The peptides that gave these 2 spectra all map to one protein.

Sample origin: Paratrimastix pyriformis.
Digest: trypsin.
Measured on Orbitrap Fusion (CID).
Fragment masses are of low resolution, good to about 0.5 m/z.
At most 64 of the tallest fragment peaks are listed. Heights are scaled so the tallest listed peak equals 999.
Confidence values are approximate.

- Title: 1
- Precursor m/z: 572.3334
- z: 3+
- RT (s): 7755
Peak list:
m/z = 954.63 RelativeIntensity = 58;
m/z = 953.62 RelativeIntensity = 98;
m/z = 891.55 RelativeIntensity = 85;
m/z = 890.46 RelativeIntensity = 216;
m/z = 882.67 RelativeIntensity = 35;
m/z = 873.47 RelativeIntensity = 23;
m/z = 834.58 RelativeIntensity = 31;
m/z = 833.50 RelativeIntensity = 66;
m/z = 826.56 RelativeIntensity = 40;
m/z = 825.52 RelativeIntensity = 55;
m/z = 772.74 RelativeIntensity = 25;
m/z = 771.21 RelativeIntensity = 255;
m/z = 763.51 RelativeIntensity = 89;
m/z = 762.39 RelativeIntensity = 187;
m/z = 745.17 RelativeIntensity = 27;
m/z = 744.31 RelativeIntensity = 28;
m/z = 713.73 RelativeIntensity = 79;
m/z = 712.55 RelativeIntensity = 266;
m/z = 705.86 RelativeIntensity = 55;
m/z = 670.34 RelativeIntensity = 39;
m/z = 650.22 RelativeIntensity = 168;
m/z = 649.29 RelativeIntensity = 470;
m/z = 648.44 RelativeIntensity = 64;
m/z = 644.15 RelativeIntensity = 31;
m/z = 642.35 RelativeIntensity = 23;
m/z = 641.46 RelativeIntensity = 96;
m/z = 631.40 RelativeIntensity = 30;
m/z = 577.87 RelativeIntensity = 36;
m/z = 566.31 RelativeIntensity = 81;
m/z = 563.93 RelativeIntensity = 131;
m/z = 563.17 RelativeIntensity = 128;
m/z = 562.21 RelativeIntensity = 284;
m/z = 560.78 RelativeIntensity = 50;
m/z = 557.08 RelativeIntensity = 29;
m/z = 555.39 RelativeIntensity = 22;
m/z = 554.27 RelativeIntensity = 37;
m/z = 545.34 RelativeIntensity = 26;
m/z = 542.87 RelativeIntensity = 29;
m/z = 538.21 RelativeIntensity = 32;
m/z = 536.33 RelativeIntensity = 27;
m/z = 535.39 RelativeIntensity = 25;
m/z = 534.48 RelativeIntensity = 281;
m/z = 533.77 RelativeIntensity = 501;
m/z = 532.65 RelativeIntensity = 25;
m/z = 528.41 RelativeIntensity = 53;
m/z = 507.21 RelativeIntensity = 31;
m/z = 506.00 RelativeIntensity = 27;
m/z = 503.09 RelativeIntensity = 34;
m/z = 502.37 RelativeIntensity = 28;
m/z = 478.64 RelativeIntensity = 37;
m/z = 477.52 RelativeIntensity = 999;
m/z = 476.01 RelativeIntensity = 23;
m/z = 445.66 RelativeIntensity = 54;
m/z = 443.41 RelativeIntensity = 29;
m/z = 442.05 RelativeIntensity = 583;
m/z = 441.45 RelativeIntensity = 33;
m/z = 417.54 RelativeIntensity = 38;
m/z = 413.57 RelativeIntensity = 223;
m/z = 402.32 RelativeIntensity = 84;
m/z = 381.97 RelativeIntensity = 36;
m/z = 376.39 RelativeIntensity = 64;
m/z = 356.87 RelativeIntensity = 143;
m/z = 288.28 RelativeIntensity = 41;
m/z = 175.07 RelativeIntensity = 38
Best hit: [+229.1629]-AGGLLALGALSC[+57.0215]NIR - 99%
Matched peaks:
175.07: y1
288.28: y2
402.32: y3
562.21: y4
649.29: y5
762.39: y6
833.50: y7
890.46: y8
502.37: y9 2+
528.41: b4
641.46: b5
712.55: b6
356.87: b6 2+
825.52: b7
413.57: b7 2+
882.67: b8
442.05: b8 2+
953.62: b9
477.52: b9 2+
533.77: b10 2+
771.21: b14 2+
631.40: y5-H2O
873.47: y8-NH3
566.31: p-H2O 3+
563.17: y4 iso1
642.35: b5 iso1
650.22: y5 iso1
713.73: b6 iso1
763.51: y6 iso1
834.58: y7 iso1
891.55: y8 iso1
954.63: b9 iso1

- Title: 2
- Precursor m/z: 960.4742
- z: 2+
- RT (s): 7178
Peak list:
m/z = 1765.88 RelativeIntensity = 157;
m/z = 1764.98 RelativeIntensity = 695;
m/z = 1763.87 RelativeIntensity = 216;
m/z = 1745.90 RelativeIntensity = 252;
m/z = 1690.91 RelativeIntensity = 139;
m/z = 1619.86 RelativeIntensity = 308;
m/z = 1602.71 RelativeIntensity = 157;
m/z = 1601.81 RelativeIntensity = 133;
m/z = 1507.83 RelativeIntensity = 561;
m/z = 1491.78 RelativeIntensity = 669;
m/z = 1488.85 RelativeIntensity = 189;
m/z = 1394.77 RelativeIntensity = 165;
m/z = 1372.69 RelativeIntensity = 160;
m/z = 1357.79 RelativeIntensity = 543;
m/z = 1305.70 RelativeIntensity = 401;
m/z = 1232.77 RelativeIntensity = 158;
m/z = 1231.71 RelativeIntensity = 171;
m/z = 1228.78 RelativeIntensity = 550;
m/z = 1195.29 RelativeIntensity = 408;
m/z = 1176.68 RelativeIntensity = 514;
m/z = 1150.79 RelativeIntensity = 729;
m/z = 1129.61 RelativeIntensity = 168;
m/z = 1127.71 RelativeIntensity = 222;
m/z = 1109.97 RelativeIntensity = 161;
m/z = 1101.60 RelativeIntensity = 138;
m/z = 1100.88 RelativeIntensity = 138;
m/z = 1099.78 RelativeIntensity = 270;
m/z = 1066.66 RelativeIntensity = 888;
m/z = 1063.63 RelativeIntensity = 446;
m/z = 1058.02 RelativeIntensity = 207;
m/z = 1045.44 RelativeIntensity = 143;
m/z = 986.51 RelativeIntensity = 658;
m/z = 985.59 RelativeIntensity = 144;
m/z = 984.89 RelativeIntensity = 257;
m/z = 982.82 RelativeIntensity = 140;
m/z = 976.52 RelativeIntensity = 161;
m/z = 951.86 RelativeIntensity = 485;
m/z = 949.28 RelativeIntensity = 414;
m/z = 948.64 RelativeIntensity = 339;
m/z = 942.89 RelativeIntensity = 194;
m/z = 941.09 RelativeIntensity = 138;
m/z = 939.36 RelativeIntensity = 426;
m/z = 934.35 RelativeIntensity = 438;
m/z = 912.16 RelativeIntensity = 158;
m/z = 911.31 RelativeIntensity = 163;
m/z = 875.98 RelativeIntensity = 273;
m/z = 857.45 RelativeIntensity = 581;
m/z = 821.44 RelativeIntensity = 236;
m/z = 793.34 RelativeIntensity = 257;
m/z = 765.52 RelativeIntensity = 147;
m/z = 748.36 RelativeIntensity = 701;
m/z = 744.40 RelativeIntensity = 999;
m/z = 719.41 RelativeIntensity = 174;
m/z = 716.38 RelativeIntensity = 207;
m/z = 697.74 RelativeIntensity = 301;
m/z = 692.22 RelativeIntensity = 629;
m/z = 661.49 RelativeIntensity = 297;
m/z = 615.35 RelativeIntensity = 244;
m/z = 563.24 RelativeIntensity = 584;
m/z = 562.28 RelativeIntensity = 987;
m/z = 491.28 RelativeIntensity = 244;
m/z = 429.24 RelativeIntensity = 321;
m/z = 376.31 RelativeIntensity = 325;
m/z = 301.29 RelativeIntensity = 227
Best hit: [+229.1629]-AQWEIELEEMQER - 99%
Matched peaks:
692.22: y5
821.44: y6
934.35: y7
1063.63: y8
1176.68: y9
1305.70: y10
1491.78: y11
1619.86: y12
301.29: b1
429.24: b2
615.35: b3
744.40: b4
857.45: b5
986.51: b6
1099.78: b7
1228.78: b8
1357.79: b9
1488.85: b10
1745.90: b12
1045.44: y8-H2O
1601.81: y12-H2O
1602.71: y12-NH3
716.38: a4
951.86: p-H2O 2+
1100.88: b7 iso1

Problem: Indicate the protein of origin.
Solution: 26S proteasome non-ATPase regulatory subunit 2 (PAPYR_8540, A0ABQ8UAF9).

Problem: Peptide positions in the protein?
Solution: AGGLLALGALSCNIR (236-250), AQWEIELEEMQER (858-870).

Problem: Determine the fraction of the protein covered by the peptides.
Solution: Residue count: 28 covered of 916 total (3%).